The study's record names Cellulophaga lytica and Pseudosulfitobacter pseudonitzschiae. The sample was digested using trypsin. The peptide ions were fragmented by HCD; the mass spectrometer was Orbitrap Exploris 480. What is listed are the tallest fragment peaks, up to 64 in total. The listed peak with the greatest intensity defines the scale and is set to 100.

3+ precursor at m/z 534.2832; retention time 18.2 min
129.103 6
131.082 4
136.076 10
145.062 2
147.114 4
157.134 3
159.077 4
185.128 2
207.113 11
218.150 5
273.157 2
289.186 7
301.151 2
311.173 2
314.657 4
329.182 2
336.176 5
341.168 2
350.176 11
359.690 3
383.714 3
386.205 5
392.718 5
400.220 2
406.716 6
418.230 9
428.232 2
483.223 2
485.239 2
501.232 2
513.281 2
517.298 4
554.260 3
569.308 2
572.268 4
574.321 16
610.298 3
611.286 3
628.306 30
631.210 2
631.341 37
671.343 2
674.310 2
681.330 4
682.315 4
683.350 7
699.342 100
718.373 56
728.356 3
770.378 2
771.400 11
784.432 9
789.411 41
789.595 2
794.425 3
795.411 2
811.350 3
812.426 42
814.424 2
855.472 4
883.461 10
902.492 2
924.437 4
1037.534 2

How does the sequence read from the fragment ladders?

Precursor m/z 534.2832 at 3+ works out to 1599.828 Da neutral mass.

The y ions, taken from the C-terminus, build up from water plus a proton (19.018):
y1 147.114: +128.096 = K
y2 218.150: +71.036 = A
y3 289.186: +71.036 = A
y4 418.230: +129.044 = E
y5 517.298: +99.068 = V
y6 574.321: +57.023 = G
y7 631.341: +57.020 = G
y8 718.373: +87.032 = S
y9 789.411: +71.038 = A
y10 902.492: +113.081 = L/I
From the end of the y ladder to the whole peptide (MH+): 698.34 = a gap, left open

Stepping through the b ions from the N-terminus, beginning from a proton (1.007):
b? 513.281: +512.274 = a gap, left open
b? 628.306: +115.025 = D
b? 699.342: +71.036 = A
b? 812.426: +113.084 = L/I
b? 883.461: +71.035 = A

Sequence with mass gaps: <512.274>DALASGGVEAAK. L is written for L/I.

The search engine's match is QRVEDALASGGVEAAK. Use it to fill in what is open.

- QRVE: calculated 512.271, observed 512.274
The peptide's calculated mass is 1599.822 Da.

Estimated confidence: 99%
Peaks accounted for: 147.114: y1; 218.150: y2; 289.186: y3; 418.230: y4; 517.298: y5; 574.321: y6; 631.341: y7; 718.373: y8; 359.690: y8++; 789.411: y9; 902.492: y10; 513.281: b4; 628.306: b5; 314.657: b5++; 699.342: b6; 350.176: b6++; 812.426: b7; 406.716: b7++; 883.461: b8; 129.103: y1-H2O; 400.220: y4-H2O; 771.400: y9-H2O; 386.205: y9-H2O++; 610.298: b5-H2O; 681.330: b6-H2O; 682.315: b6-NH3; 341.168: b6-H2O++; 671.343: a6; 784.432: a7; 855.472: a8; 131.082: int AS-CO; 145.062: int SG; 157.134: int AL-CO; 159.077: int AS; 185.128: int AL; 301.151: int SGGV; 329.182: int LASG